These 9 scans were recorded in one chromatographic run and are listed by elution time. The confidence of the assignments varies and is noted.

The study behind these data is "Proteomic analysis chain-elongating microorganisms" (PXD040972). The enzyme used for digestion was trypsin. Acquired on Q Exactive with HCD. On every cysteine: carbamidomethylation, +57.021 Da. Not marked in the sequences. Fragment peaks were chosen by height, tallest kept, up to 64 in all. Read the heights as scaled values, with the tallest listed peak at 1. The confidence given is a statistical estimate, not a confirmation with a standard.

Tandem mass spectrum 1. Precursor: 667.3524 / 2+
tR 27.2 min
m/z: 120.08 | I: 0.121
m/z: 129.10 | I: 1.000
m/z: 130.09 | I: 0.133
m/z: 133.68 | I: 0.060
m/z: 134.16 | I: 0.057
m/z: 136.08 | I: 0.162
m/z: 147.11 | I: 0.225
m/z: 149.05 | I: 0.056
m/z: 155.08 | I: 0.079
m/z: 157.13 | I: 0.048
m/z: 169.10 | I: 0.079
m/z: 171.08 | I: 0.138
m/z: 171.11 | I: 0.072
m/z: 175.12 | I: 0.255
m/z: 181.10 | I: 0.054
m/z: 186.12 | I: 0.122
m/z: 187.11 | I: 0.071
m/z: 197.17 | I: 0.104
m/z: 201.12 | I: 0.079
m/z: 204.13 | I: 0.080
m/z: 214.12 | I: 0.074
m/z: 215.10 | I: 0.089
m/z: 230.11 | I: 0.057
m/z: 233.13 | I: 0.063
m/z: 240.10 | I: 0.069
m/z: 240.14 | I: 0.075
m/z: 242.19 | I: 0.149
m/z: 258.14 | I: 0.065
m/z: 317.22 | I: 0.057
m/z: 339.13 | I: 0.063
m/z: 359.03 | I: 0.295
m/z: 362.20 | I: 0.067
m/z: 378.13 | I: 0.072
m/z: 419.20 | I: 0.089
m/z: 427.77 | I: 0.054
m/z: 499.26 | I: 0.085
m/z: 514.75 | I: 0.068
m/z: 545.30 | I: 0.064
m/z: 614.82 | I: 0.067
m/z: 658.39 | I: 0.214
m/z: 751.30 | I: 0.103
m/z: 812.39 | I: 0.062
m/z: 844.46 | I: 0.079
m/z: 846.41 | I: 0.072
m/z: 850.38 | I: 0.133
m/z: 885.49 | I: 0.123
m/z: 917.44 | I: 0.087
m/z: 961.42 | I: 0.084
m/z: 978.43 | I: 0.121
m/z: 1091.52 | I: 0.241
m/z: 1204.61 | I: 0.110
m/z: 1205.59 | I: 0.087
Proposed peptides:
1. KLLQVEAECSR picked at isotope +1 (prob. 0.99)
Backbone bonds with an ion: 6 of 10
Peak annotations: 175.12 -> y1, 242.19 -> b2, 751.30 -> y6, 850.38 -> y7, 978.43 -> y8, 1091.52 -> y9, 1204.61 -> y10

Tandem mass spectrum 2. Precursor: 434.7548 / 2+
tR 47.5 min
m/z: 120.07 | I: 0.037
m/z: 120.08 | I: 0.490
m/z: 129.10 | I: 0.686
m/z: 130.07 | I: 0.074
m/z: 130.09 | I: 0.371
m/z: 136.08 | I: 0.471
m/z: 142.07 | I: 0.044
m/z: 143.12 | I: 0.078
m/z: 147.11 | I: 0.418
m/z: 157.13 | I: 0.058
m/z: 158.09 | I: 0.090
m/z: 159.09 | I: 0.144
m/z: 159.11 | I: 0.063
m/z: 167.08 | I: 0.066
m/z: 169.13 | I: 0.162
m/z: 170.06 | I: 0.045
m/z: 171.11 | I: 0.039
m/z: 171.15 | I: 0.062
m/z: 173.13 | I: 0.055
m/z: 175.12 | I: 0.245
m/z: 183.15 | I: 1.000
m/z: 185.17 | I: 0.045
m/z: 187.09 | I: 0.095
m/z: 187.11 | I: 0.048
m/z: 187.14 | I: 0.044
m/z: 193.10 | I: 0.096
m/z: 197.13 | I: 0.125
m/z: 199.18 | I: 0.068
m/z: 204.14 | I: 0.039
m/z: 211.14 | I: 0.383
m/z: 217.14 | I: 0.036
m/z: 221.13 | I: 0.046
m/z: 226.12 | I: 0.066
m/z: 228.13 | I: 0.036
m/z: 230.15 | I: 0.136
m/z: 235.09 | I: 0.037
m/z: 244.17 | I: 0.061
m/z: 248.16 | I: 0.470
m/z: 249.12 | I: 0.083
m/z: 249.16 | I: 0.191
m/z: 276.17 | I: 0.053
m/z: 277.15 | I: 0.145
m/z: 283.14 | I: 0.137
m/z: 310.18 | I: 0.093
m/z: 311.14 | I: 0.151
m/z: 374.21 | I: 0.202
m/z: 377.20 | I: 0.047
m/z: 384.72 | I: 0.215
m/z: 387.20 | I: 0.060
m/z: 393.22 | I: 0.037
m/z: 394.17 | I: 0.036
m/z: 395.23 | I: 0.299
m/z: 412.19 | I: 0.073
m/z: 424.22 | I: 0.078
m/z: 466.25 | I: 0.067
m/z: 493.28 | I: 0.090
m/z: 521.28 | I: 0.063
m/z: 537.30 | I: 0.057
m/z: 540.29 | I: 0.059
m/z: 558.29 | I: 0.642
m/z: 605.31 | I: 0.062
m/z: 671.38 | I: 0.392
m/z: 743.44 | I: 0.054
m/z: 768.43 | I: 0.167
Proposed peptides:
1. VPIYFTK picked at isotope +1 (prob. 0.99)
Backbone bonds with an ion: 6 of 6
Peak annotations: 120.08 -> F immonium, 129.10 -> y1-18, 130.09 -> y1-17, 136.08 -> Y immonium, 147.11 -> y1, 169.13 -> a2, 183.15 -> int PI-28, 197.13 -> b2, 211.14 -> int PI, 221.13 -> int FT-28, 230.15 -> y2-18, 248.16 -> y2, 249.12 -> int FT, 249.16 -> int IY-28, 277.15 -> int IY, 283.14 -> int YF-28, 311.14 -> int YF, 374.21 -> int PIY, 384.72 -> y6^2+, 394.17 -> int YFT-18, 395.23 -> y3, 412.19 -> int YFT, 424.22 -> int IYF, 521.28 -> int PIYF, 540.29 -> y4-18, 558.29 -> y4, 671.38 -> y5, 768.43 -> y6

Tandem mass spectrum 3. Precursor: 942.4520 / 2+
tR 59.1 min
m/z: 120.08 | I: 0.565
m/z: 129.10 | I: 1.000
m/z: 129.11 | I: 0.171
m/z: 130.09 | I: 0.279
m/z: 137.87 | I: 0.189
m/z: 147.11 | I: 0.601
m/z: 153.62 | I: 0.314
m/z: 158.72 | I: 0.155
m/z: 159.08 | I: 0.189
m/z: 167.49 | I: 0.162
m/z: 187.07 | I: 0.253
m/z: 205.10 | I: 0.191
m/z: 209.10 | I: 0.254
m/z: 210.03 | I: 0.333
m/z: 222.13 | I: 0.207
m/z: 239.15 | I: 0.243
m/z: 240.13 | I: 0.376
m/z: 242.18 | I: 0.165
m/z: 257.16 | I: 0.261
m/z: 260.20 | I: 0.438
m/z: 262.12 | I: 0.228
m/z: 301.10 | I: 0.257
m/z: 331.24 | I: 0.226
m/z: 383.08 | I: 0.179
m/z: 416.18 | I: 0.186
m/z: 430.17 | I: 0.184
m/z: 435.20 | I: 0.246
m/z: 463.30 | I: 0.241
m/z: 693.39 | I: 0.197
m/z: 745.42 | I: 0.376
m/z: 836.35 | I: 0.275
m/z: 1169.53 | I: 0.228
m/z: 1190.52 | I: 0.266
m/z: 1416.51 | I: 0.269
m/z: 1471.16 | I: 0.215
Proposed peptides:
1. KQNFNDDAEQFNTALK picked at isotope +1 (prob. 0.90)
Backbone bonds with an ion: 5 of 15
Peak annotations: 120.08 -> F immonium, 129.10 -> y1-18, 130.09 -> y1-17, 147.11 -> y1, 239.15 -> b2-18, 240.13 -> b2-17, 257.16 -> b2, 260.20 -> y2, 331.24 -> y3, 693.39 -> y6, 1190.52 -> b10

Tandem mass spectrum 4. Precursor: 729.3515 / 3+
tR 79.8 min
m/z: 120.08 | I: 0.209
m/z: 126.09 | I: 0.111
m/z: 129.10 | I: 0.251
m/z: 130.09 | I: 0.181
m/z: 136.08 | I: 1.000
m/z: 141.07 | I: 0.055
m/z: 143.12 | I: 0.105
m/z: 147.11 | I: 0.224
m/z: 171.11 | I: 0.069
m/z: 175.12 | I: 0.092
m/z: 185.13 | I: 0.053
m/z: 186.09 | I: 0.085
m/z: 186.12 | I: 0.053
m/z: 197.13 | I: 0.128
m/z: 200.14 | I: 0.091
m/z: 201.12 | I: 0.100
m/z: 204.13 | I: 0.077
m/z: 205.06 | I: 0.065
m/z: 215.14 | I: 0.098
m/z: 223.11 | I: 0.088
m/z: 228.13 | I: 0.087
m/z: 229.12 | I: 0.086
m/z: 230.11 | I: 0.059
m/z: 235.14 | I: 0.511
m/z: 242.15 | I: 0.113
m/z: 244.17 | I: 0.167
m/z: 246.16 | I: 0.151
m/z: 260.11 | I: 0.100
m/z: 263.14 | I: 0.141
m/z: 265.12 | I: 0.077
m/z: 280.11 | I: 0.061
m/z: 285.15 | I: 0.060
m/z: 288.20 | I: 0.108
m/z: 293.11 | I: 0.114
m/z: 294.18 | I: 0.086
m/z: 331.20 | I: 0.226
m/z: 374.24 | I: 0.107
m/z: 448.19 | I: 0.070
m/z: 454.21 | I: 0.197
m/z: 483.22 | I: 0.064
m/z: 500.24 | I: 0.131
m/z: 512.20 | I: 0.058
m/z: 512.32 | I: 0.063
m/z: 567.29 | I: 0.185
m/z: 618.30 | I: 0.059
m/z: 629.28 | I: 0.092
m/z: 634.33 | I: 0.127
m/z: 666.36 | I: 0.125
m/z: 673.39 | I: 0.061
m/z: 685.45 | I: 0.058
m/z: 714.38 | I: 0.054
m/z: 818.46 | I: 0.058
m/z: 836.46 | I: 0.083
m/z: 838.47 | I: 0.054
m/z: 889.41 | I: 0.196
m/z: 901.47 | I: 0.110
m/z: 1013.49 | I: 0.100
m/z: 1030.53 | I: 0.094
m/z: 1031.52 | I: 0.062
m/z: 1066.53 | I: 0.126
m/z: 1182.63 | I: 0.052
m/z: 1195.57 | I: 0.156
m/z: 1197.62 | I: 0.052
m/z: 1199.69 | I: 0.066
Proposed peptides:
1. SGQNLYSYEIENNTQISPK picked at isotope +1 (prob. 0.90)
Backbone bonds with an ion: 6 of 18
Peak annotations: 129.10 -> y1-18, 130.09 -> y1-17, 136.08 -> Y immonium, 147.11 -> y1, 244.17 -> y2, 331.20 -> y3, 483.22 -> b5-17, 500.24 -> b5, 673.39 -> y6, 901.47 -> y8, 1013.49 -> y9-17

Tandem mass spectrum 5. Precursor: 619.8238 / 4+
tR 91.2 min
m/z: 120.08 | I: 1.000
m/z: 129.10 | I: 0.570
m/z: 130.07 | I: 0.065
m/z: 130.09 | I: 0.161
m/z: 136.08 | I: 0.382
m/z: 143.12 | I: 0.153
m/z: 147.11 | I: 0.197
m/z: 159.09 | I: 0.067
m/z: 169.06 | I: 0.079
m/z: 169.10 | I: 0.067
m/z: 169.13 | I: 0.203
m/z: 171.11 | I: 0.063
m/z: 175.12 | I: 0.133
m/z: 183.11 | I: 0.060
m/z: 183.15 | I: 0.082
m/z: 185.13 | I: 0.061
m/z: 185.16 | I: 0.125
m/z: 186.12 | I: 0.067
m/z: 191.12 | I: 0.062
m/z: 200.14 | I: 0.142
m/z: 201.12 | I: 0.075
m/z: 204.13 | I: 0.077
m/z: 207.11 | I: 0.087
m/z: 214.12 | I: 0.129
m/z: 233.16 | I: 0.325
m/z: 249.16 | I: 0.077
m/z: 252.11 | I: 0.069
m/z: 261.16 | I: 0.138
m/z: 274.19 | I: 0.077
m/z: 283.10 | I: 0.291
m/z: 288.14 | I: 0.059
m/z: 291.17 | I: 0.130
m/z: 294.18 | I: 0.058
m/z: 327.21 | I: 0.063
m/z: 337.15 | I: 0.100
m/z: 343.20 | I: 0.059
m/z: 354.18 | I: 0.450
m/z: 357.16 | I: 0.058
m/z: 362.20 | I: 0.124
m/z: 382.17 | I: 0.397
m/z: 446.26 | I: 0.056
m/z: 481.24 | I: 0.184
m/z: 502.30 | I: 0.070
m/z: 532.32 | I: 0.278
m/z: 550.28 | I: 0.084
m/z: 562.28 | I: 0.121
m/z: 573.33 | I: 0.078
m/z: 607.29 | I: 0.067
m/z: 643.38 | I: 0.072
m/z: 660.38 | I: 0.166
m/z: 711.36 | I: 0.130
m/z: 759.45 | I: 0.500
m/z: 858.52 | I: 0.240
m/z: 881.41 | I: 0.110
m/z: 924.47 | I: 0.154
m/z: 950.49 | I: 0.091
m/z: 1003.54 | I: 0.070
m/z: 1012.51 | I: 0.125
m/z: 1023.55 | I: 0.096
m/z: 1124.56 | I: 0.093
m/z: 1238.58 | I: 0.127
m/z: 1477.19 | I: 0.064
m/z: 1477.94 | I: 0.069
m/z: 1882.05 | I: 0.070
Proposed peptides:
1. FIGGHGAAVGGVIVDGGKFDWAASGK picked at isotope +3 (prob. 0.90)
Backbone bonds with an ion: 11 of 25
Peak annotations: 120.08 -> F immonium, 129.10 -> y1-18, 130.09 -> y1-17, 147.11 -> y1, 159.09 -> W immonium, 186.12 -> y2-18, 204.13 -> y2, 214.12 -> int VGG, 233.16 -> a2, 252.11 -> int GGH, 261.16 -> b2, 291.17 -> y3, 362.20 -> y4, 562.28 -> y11^2+, 711.36 -> b8, 881.41 -> y8, 924.47 -> b11, 1012.51 -> b21-17^2+, 1023.55 -> b12, 1238.58 -> y12

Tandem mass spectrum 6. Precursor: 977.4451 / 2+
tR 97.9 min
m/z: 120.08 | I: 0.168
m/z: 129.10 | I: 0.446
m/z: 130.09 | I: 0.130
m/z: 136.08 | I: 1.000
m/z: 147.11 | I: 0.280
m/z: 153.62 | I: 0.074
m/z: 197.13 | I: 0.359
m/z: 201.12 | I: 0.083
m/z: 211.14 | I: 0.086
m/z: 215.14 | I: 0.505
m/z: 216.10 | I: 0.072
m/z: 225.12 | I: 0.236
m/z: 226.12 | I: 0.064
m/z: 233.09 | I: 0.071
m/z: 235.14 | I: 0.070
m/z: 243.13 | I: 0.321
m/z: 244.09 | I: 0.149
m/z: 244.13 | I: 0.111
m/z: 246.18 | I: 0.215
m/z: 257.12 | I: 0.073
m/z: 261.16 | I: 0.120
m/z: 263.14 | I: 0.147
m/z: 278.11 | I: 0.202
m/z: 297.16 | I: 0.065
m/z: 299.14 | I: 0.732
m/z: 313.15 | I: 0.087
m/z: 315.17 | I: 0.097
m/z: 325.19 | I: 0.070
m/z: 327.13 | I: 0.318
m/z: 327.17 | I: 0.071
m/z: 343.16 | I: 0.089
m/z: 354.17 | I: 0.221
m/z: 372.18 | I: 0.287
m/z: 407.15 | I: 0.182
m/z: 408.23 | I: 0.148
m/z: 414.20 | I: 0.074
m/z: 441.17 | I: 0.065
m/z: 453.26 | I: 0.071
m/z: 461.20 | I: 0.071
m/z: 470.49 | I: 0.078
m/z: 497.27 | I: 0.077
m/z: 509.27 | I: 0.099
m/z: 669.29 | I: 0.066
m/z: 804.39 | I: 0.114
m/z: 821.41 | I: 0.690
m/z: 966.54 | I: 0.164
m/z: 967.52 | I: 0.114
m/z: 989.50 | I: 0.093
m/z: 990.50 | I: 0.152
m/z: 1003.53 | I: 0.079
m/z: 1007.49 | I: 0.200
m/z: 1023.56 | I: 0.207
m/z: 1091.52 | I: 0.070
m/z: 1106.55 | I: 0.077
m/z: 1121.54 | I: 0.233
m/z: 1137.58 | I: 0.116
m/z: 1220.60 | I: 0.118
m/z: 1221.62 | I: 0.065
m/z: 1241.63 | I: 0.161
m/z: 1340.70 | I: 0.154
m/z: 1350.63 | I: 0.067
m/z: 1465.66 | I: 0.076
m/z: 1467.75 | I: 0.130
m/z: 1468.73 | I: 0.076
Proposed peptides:
1. YYYNEVNWPTNTFNK picked at isotope +1 (prob. 0.95)
Backbone bonds with an ion: 9 of 14
Peak annotations: 120.08 -> F immonium, 129.10 -> y1-18, 130.09 -> y1-17, 136.08 -> Y immonium, 147.11 -> y1, 216.10 -> int TN, 244.09 -> int NE, 244.13 -> y2-17, 261.16 -> y2, 278.11 -> int YN, 299.14 -> a2, 313.15 -> int PTN, 327.13 -> b2, 343.16 -> int NEV, 407.15 -> int YNE, 408.23 -> y3, 414.20 -> int PTNT, 441.17 -> int YYN, 509.27 -> y4, 804.39 -> y7-17, 821.41 -> y7, 1007.49 -> y8, 1121.54 -> y9, 1220.60 -> y10

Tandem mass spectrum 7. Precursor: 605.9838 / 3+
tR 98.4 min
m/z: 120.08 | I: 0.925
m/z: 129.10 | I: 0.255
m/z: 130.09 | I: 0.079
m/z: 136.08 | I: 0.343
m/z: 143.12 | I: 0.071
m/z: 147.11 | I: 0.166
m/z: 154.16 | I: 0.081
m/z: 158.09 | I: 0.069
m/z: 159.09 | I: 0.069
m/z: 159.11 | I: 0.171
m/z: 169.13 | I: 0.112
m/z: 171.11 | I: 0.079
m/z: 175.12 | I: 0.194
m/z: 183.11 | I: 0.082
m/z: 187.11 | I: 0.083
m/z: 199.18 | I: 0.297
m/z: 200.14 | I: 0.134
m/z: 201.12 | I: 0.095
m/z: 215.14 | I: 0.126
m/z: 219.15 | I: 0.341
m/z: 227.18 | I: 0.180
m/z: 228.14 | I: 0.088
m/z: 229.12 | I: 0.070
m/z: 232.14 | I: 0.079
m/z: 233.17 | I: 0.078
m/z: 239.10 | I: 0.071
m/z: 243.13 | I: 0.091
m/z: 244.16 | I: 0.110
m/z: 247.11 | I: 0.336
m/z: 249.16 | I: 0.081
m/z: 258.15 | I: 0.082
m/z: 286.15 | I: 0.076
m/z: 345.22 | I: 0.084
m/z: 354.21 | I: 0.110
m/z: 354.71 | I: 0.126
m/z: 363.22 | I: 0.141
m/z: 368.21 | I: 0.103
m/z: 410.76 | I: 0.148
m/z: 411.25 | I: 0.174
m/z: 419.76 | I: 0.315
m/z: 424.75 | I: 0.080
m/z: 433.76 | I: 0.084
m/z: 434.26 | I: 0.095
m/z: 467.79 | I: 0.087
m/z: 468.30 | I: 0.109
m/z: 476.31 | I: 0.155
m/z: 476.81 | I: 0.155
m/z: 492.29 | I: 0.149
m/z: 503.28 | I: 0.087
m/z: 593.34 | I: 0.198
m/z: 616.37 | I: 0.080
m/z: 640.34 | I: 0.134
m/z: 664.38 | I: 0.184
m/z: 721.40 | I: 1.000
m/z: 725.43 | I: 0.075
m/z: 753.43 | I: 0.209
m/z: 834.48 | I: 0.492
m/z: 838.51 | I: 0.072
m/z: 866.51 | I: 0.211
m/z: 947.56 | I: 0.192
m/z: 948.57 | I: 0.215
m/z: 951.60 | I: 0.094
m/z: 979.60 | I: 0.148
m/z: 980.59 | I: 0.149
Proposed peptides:
1. AVAEACPYNIPRIDPK picked at isotope +2 (prob. 0.60)
Peak annotations: 129.10 -> y1-18, 130.09 -> y1-17, 136.08 -> Y immonium, 143.12 -> a2, 147.11 -> y1, 171.11 -> b2, 244.16 -> y2, 354.21 -> y6-18^2+, 354.71 -> y6-18^2+ isotope, 363.22 -> y6^2+, 410.76 -> y7-18^2+, 411.25 -> y7-18^2+ isotope, 419.76 -> y7^2+, 725.43 -> y6, 838.51 -> y7

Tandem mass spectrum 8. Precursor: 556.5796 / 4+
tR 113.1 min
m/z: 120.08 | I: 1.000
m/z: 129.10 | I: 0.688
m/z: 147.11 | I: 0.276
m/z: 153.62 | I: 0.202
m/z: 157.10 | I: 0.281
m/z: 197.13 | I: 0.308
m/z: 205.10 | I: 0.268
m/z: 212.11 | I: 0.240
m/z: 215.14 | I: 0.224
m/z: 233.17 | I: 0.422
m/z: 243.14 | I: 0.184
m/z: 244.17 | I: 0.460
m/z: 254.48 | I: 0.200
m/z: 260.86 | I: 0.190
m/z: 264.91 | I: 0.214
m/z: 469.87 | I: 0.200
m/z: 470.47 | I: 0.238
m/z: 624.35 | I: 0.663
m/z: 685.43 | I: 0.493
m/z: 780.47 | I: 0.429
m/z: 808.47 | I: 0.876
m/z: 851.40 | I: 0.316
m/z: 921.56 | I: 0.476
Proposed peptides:
1. AALRPDLAILTMTGILEAKPK picked at isotope +1 (prob. 0.90)
Backbone bonds with an ion: 6 of 20
Peak annotations: 129.10 -> y1-18, 147.11 -> y1, 244.17 -> y2, 624.35 -> b6, 685.43 -> y6, 780.47 -> a8, 808.47 -> b8, 921.56 -> b9

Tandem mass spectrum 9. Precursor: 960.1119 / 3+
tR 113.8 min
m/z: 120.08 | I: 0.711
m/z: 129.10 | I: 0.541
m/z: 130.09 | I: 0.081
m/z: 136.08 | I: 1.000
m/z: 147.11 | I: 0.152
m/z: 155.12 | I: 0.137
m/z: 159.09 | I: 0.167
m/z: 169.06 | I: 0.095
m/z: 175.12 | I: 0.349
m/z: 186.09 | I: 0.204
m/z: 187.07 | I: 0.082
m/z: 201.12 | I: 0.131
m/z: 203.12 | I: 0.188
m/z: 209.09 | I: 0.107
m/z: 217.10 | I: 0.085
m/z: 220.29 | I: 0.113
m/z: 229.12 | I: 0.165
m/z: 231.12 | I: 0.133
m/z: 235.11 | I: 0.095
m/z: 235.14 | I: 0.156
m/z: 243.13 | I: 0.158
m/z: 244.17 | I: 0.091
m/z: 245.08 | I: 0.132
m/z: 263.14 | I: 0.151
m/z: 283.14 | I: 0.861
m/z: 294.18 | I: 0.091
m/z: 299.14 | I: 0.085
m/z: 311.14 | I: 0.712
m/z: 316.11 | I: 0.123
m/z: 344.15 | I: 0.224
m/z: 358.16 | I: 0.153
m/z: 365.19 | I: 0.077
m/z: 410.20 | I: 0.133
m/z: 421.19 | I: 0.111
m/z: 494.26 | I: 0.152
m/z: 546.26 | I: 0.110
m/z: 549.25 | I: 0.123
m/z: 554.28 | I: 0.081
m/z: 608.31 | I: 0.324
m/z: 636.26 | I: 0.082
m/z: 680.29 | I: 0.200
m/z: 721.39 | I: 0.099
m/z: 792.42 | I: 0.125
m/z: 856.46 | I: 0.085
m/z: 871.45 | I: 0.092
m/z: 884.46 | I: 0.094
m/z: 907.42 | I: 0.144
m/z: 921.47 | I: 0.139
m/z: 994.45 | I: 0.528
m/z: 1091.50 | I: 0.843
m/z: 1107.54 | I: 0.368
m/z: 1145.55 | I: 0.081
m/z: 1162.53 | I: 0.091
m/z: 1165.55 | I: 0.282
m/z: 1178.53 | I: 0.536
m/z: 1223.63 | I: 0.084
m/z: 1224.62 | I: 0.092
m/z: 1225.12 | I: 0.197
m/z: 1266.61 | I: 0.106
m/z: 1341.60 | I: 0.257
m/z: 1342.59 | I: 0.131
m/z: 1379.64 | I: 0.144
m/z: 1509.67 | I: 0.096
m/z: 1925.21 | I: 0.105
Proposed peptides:
1. VMYKEDIDIIEDAYSPSNLMQMDR picked at isotope +2 (prob. 0.90)
Backbone bonds with an ion: 11 of 23
Peak annotations: 136.08 -> Y immonium, 175.12 -> y1, 203.12 -> a2, 231.12 -> b2, 299.14 -> int PSN, 316.11 -> int EDA, 344.15 -> int DID, 358.16 -> int EDI, 421.19 -> y3, 546.26 -> y9^2+, 549.25 -> y4, 554.28 -> b9^2+, 680.29 -> y5, 907.42 -> y7, 994.45 -> b8, 1091.50 -> y9, 1107.54 -> b9, 1178.53 -> y10, 1341.60 -> y11, 1342.59 -> b23-18^2+, 1509.67 -> y13-18